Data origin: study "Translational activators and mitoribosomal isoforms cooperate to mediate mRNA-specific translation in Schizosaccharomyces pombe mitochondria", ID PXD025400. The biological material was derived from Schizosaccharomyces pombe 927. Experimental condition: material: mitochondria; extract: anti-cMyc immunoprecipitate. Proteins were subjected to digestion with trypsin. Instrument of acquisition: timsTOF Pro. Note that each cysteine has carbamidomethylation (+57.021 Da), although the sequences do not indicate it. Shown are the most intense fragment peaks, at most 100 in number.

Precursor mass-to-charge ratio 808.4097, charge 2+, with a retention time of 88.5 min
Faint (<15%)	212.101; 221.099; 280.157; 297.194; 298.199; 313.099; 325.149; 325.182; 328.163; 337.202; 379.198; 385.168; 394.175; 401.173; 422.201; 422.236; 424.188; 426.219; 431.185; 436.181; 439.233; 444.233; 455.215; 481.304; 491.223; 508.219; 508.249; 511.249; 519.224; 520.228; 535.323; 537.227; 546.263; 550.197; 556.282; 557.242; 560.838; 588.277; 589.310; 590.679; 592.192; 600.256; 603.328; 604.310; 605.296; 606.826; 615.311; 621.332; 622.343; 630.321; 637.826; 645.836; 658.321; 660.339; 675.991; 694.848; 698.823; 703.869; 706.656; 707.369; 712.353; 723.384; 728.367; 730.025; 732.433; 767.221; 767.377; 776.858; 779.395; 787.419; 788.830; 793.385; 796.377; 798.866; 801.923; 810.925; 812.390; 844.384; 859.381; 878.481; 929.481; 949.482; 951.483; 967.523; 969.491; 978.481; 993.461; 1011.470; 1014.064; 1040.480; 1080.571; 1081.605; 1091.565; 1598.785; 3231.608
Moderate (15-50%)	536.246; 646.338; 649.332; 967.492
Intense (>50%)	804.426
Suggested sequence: FNSVLSRYIQCTK
Estimated probability: 30%
Other candidates: FNSVLRSYIQCTK 5%
Two adjacent residues could be the other way round.
Observed mass: 1614.805 Da
Peak labels, taking the likeliest candidate:
mz,ion
431.185,b4-NH3
519.224,y4-NH3
536.246,y4
630.321,b6-H2O
649.332,y5
804.426,b7
812.390,y6
949.482,b8-H2O
967.492,b8
1080.571,b9